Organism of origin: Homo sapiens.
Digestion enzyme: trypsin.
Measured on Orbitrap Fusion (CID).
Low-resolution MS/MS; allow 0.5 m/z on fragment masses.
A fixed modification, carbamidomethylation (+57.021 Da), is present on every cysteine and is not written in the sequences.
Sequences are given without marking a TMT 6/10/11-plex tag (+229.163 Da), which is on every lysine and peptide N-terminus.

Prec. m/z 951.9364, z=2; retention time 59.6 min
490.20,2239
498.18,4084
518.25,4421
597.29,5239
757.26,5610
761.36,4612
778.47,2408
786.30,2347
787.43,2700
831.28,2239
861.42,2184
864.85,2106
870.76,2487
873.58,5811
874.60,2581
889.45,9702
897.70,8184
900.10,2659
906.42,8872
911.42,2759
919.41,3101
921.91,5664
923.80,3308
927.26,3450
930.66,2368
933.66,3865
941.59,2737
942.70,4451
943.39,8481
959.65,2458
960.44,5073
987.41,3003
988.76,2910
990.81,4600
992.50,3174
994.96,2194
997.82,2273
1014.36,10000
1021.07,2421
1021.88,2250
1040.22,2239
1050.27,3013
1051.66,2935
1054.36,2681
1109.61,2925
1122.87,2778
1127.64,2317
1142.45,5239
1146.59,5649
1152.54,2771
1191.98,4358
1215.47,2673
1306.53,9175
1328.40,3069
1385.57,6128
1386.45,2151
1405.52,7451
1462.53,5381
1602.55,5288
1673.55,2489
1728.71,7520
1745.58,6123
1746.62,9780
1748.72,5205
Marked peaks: a(3)+ 490.20; y(4)+ 498.18; b(3)+ 518.25; y(5)+ 597.29; y(6)+ 757.26; b(5)+ 761.36; a(6)+ 861.42; b(13)++ 864.85; b(6)+ 889.45; parent-H2O++ 942.70; y(7)+ 943.39; b(7)+ 960.44; y(8)+ 1014.36; y(9)+ 1142.45; b(8)+ 1146.59; b(9)+ 1306.53; y(10)+ 1328.40; y(11)+ 1385.57; y(11)+ isotope 1386.45; b(10)+ 1405.52; b(11)+ 1462.53; y(13)+ 1602.55; b(13)+ 1728.71
Best candidate: AGCGWQAWCVGHER
Match probability: 99%
Alternative assignments: none in contention
Modified residues: only the fixed ones | Formula: C79[13C]4H120N25[15N]O22S2 | Calculated mass: 1901.8616 Da | Intensity explained: 46% | Bond coverage: 11 of 13 | Residues the ladder does not order: G2-C3, H12-E13